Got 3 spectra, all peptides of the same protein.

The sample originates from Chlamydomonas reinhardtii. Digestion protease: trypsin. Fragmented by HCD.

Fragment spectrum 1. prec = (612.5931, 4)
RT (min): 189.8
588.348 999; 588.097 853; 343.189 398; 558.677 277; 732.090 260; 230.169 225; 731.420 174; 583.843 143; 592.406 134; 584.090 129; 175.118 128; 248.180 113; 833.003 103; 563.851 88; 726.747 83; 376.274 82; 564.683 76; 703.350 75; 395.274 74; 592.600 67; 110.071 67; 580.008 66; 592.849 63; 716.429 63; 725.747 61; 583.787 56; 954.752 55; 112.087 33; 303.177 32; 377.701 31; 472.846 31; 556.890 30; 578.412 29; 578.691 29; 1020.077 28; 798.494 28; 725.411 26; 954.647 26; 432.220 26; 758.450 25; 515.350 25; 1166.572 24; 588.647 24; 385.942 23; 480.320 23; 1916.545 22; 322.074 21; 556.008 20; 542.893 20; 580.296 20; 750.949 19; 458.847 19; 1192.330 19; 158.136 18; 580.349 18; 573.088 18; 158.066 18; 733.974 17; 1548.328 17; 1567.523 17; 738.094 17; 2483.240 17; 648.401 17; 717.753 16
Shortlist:
* (+229.16)-K(+229.16)K(+229.16)PAAPWES(+79.97)PREGAR, 99%
Explained peaks: {"immonium R-NH3": 112.09, "y1": 175.12, "intact tag": 230.17, "y3": 303.18, "y6²⁺": 343.19, "y7-H3PO4²⁺": 377.70, "b5³⁺": 395.27, "y4": 432.22, "b2²⁺": 472.85, "b4²⁺": 556.89, "y10-H3PO4²⁺": 583.79, "precursor-H3PO4⁴⁺": 588.10, "precursor-H3PO4⁴⁺ iso1": 588.35, "b5²⁺": 592.41, "y13-H3PO4²⁺": 703.35, "b7²⁺": 733.97, "b8²⁺": 798.49, "b9-H3PO4²⁺": 833.00, "y10-H3PO4": 1166.57}

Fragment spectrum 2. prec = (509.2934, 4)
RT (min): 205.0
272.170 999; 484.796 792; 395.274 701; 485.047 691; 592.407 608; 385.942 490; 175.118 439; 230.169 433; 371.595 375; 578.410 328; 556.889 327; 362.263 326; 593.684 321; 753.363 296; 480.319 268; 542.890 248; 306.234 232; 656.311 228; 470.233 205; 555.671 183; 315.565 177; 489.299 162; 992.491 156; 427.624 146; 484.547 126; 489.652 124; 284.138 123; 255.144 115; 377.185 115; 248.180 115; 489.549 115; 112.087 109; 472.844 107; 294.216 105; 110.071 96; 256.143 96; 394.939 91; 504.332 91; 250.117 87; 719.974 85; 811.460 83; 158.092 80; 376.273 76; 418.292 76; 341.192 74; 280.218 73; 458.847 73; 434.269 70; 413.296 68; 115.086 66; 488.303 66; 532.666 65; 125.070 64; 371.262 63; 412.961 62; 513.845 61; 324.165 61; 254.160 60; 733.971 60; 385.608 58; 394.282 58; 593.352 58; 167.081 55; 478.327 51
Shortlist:
* (+229.16)-K(+229.16)K(+229.16)PAAPWES(+79.97)PR, 99%
Explained peaks: {"immonium R-NH3": 112.09, "y1-NH3": 158.09, "y1": 175.12, "intact tag": 230.17, "y2-H2O": 254.16, "y2-NH3": 255.14, "internal PW-CO": 256.14, "y2": 272.17, "internal PW": 284.14, "b1²⁺": 294.22, "b2³⁺": 315.57, "y3-H3PO4": 341.19, "b4³⁺": 371.60, "y6-H3PO4²⁺": 377.19, "b5³⁺": 395.27, "b6³⁺": 427.62, "y4-H3PO4": 470.23, "b2²⁺": 472.84, "precursor-H3PO4⁴⁺": 484.80, "precursor-H3PO4⁴⁺ iso1": 485.05, "b7³⁺": 489.65, "b8³⁺": 532.67, "b4²⁺": 556.89, "b5²⁺": 592.41, "y5-H3PO4": 656.31, "b7²⁺": 733.97, "y6-H3PO4": 753.36, "y9-H3PO4": 992.49}

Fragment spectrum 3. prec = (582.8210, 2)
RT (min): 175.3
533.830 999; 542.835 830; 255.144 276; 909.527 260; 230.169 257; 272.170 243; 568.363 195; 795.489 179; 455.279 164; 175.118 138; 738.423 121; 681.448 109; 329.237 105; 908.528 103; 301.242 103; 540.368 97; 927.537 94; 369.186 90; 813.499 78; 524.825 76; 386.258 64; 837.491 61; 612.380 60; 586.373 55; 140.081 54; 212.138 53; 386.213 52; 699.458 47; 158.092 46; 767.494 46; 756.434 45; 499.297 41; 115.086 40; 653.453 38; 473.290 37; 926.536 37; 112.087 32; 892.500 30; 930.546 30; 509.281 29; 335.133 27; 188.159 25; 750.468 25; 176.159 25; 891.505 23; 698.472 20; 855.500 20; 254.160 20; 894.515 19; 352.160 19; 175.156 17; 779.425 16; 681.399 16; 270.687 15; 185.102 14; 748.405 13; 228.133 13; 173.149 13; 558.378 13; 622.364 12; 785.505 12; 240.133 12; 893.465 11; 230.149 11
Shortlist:
* (+229.16)-VGS(+79.97)ILNPR, 99%
Explained peaks: {"immonium R-NH3": 112.09, "y1-NH3": 158.09, "y1": 175.12, "internal LN": 228.13, "intact tag": 230.17, "y2-H2O": 254.16, "y2-NH3": 255.14, "y2": 272.17, "a1": 301.24, "b1": 329.24, "y3-NH3": 369.19, "y3": 386.21, "b2": 386.26, "b3-H3PO4": 455.28, "y4": 499.30, "precursor-H3PO4²⁺": 533.83, "b4-H3PO4": 568.36, "y5": 612.38, "y6-H3PO4": 681.40, "b5-H3PO4": 681.45, "y7-H3PO4": 738.42, "b5": 779.43, "b6-H3PO4": 795.49, "b6": 893.47}

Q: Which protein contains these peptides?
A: TmcB/TmcC TPR repeats domain-containing protein (CHLRE_01g003950v5, A0A2K3E4X2).